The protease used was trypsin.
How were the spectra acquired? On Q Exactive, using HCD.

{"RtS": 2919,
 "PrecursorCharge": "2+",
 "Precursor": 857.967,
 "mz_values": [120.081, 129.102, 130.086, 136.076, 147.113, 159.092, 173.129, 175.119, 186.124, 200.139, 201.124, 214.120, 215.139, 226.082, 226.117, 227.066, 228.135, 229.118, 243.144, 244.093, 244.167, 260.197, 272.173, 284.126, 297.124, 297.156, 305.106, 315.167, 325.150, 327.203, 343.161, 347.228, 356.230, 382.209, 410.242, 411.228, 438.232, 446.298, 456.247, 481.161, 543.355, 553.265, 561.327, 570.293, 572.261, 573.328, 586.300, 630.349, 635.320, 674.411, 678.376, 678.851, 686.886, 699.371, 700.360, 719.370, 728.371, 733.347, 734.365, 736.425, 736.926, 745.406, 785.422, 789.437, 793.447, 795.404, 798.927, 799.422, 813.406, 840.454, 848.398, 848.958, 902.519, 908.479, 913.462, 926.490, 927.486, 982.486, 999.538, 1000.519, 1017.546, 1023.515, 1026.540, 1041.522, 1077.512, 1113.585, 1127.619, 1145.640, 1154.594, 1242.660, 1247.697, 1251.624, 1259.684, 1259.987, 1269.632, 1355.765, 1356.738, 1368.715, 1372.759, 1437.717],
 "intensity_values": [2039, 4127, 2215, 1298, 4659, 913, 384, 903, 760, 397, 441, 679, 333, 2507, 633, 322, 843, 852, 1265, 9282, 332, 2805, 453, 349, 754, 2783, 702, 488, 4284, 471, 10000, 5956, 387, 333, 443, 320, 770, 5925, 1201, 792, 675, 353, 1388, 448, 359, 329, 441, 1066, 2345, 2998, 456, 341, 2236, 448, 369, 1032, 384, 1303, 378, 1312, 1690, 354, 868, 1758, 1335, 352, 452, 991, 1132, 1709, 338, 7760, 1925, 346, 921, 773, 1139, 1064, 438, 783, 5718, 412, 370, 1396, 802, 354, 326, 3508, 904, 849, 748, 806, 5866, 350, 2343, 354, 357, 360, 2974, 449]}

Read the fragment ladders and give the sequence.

The 2+ precursor at m/z 857.967 corresponds to a neutral mass of 1713.919 Da.

From the C-terminus, the y series, with water plus one proton (19.018) as its origin:
y1 147.113: +128.095 = K
y2 260.197: +113.084 = L/I
y3 347.228: +87.031 = S
y4 446.298: +99.070 = V
y5 561.327: +115.029 = D
y6 674.411: +113.084 = L/I
y7 789.437: +115.026 = D
y8 902.519: +113.082 = L/I
y9 1017.546: +115.027 = D
y10 1145.640: +128.094 = K
y11 1259.684: +114.044 = N
y12 1372.759: +113.075 = L/I
From the end of the y ladder to the whole peptide (MH+): 342.17 = a gap, perhaps R + W

b series, N-terminal end first, starting from the mass of a proton (1.007):
b2 244.093: +243.086 = a gap, perhaps D + Q, or E + N, or G + W
b3 343.161: +99.068 = V
b4 456.247: +113.086 = L/I
b5 570.293: +114.046 = N
b7 813.406: +243.113 = a gap, perhaps D + K, or G + W
b8 926.490: +113.084 = L/I
b9 1041.522: +115.032 = D
b10 1154.594: +113.072 = L/I
b11 1269.632: +115.038 = D
b12 1368.715: +99.083 = V
The whole peptide (MH+ - H2O) lies 328.20 above the last b ion, matching a gap, left open

Result: <243.086>VLNKDLDLDVSLK, incomplete where a mass is shown. I and L are not distinguished.

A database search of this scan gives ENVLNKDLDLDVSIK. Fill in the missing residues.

- EN: calculated 243.086, observed 243.086
Whole peptide: calculated 1713.915 Da, measured 1713.919.

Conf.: confident, 99%
Assigned peaks: 343.16 = b3, 244.09 = b2, 848.96 = parent-18^2, 347.23 = y3, 446.30 = y4, 1259.68 = y11, 1017.55 = y9, 147.11 = y1, 325.15 = b3-18, 129.10 = y1-18, 1145.64 = y10, 674.41 = y6, 1372.76 = y12, 260.20 = y2, 226.08 = b2-18, 635.32 = b11^2, 1269.63 = b11, 686.89 = y12^2, 130.09 = y1-17, 902.52 = y8, 789.44 = y7, 736.93 = y13^2 13C, 1041.52 = b9, 561.33 = y5, 793.45 = y14^2, 736.43 = y13^2, 243.14 = int NK, 456.25 = b4, 813.41 = b7, 630.35 = y11^2, 719.37 = b13-18^2, 1154.59 = b10, 229.12 = int DL, 1242.66 = y11-17, 228.14 = int LN, 1251.62 = b11-18, 1000.52 = y9-17, 926.49 = b8, 438.23 = b4-18, 186.12 = int NV-28, 214.12 = int NV, 315.17 = a3, 327.20 = int NVL, 678.38 = y12-17^2, 1437.72 = b13-18, 570.29 = b5, 201.12 = int SI, 999.54 = y9-18, 1023.52 = b9-18, 200.14 = int LN-28, 356.23 = int LNK, 173.13 = int SI-28, 728.37 = b13^2, 1368.72 = b12, 553.27 = b5-17, 795.40 = b7-18, 908.48 = b8-18, 573.33 = y10^2, 1127.62 = y10-18, 227.07 = b2-17